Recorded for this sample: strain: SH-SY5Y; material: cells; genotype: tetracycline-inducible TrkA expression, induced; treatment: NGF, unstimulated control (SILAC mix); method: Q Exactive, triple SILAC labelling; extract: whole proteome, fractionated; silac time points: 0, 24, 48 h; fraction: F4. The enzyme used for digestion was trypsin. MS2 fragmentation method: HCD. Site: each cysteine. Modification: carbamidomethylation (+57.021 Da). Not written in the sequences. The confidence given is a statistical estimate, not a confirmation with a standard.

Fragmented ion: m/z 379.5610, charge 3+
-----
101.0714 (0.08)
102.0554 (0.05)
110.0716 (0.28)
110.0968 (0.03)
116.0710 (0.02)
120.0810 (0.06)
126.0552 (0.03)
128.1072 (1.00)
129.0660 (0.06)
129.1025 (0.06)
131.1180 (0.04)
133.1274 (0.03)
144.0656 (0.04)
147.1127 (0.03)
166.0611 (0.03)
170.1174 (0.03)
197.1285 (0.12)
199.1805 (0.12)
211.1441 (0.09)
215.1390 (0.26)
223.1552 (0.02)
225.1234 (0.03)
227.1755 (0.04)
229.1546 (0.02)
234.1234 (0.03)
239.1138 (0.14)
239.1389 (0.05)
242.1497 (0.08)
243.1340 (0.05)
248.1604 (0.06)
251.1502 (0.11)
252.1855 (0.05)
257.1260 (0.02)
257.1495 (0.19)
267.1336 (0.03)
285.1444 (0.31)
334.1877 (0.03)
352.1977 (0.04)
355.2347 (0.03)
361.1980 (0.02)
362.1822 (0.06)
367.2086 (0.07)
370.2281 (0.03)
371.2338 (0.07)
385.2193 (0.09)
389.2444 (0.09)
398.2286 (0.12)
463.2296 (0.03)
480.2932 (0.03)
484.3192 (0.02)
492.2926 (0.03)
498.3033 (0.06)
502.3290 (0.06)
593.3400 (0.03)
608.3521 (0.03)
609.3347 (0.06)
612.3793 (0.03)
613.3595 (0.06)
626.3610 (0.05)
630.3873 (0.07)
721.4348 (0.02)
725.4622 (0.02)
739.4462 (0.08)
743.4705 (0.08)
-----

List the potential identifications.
{"[+42.0106]-LEILQIHTK": 0.99}

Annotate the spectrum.
| m/z | ion |
|---|---|
| 147.1127 | y1 |
| 248.1604 | y2 |
| 385.2193 | y3 |
| 498.3033 | y4 |
| 626.3610 | y5 |
| 739.4462 | y6 |
| 370.2281 | y6++ |
| 285.1444 | b2 |
| 398.2286 | b3 |
| 129.1025 | y1-H2O |
| 116.0710 | y2-NH3++ |
| 367.2086 | y3-H2O |
| 480.2932 | y4-H2O |
| 608.3521 | y5-H2O |
| 609.3347 | y5-NH3 |
| 721.4348 | y6-H2O |
| 267.1336 | b2-H2O |
| 128.1072 | a1 |
| 257.1495 | a2 |
| 199.1805 | internal IL-CO |
| 215.1390 | internal EI-CO |
| 223.1552 | internal IH-CO |
| 225.1234 | internal EI-H2O |
| 227.1755 | internal IL |
| 239.1138 | internal HT |
| 242.1497 | internal LQ |
| 243.1340 | internal EI |
| 251.1502 | internal IH |
| 334.1877 | internal IHT-H2O |
| 352.1977 | internal IHT |
| 355.2347 | internal ILQ |
| 492.2926 | internal LQIH |
| 101.0714 | imm. Q |
| 102.0554 | imm. E |
| 110.0716 | imm. H |

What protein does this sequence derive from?
Transitional endoplasmic reticulum ATPase (VCP, P55072), residues 378 to 386.

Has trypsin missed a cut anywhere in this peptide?
No.

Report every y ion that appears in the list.
y1, y2, y3, y4, y5 and y6.